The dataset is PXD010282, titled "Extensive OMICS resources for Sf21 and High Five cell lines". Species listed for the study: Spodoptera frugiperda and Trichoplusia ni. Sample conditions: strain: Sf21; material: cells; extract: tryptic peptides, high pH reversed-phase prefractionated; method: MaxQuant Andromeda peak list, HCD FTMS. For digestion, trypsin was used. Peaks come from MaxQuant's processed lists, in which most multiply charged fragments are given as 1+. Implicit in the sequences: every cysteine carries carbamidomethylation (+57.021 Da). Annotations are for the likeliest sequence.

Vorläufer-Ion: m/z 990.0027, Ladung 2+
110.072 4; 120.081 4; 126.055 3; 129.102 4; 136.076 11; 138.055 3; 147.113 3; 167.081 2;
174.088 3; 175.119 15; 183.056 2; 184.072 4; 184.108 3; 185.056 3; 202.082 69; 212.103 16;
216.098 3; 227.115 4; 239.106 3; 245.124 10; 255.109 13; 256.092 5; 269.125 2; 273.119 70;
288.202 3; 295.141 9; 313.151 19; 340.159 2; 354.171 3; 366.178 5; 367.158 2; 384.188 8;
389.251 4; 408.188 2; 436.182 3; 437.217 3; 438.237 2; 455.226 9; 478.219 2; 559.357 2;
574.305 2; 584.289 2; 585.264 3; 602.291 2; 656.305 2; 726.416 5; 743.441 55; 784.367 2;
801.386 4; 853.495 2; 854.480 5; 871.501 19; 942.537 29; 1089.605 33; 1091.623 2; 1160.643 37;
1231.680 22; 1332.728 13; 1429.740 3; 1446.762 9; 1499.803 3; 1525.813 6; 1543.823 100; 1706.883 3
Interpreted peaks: y1 175.119 | y2 288.202 | y3 389.251 | y5 559.357 | y7 743.441 | y8 871.501 | y9 942.537 | y10 1089.605 | y11 1160.643 | y12 1231.680 | y13 1332.728 | y14 1446.762 | y15 1543.823 | y16 1706.883 | b2 202.082 | b3 273.119 | b4 436.182 | y7-NH3 726.416 | y8-H2O 853.495 | y8-NH3 854.480 | y14-NH3 1429.740 | y15-H2O 1525.813 | b2-H2O 184.072 | b2-NH3 185.056 | b3-H2O 255.109 | b3-NH3 256.092 | a2 174.088 | a3 245.124 | a4 408.188 | PN-CO internal 184.108 | PN internal 212.103 | NT internal 216.098 | PNT-H2O internal 295.141 | PNT internal 313.151 | PNTA internal 384.188 | PNTAA internal 455.226 | PNTAAF internal 602.291 | imm(F) 120.081 | imm(Y) 136.076
Matches: {"NSAYPNTAAFAQPSGLTLR": 0.99}
Calculated monoisotopic mass: 1977.9908 Da; Matched intensity: 90%; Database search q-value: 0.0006; Measured neutral mass: 1977.991 Da; Residues the ladder does not order: N1-S2, P13-S14, G15-L16